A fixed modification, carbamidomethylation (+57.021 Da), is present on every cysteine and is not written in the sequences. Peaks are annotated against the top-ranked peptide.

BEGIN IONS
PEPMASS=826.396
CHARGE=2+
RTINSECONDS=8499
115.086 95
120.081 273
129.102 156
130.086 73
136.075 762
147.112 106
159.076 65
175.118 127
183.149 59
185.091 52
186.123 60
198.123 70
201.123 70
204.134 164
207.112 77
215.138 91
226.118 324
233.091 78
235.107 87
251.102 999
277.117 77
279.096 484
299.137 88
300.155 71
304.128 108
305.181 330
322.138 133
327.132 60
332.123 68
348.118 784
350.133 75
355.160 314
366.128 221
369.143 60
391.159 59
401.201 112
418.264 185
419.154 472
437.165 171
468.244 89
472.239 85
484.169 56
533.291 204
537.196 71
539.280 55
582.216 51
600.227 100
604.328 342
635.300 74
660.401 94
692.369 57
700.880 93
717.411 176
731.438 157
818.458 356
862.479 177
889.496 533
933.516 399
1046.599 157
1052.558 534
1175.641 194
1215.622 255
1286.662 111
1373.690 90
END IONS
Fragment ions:
147.11 y(1) +K
204.13 y(2) +G
305.18 y(3) +T
418.26 y(4) +I
533.29 y(5) +D
604.33 y(6) +A
717.41 y(7) +I
818.46 y(8) +T
889.50 y(9) +A
1052.56 y(10) +Y
1215.62 y(11) +Y
1286.66 y(12) +A
1373.69 y(13) +S
279.10 b(2) +DY
366.13 b(3) +S
437.17 b(4) +A
600.23 b(5) +Y
129.10 y(1)-H2O
130.09 y(1)-NH3
186.12 y(2)-H2O
348.12 b(3)-H2O
419.15 b(4)-H2O
582.22 b(5)-H2O
251.10 a(2)
159.08 int(SA)
207.11 int(AY-CO)
215.14 int(TI)
235.11 int(AY)
299.14 int(YY-CO)
300.16 int(IAD)
304.13 int(YSA-H2O)
322.14 int(YSA)
327.13 int(YY)
401.20 int(TIAD)
136.08 Y immonium
Putative IDs:
#1 DYSAYYATIADITGK	99%
Modified residues: none | Chemical formula: C75H110N16O26 | Explained intensity: 71% | Bonds covered: 13 of 14 | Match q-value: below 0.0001 | From protein: Keratin, type I cytoskeletal 13-like (LOC115575999, A0A671WD09) | Location: 132-146 | Neutral mass: 1650.777 Da
Another precursor seems to contribute: YSPQEIAMATVTALR, charge 2, m/z 825.93; its peaks: y(1) 175.12, y(6) 660.40, y(7) 731.44, y(8) 862.48, y(9) 933.52, y(10) 1046.60, y(11) 1175.64

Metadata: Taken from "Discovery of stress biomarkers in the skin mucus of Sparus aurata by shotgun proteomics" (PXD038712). The sample under study is from Sparus aurata. The sample: material: skin mucus; treatment: repeated net-handling. The peptides come from proteins digested with trypsin. Recorded on Q Exactive.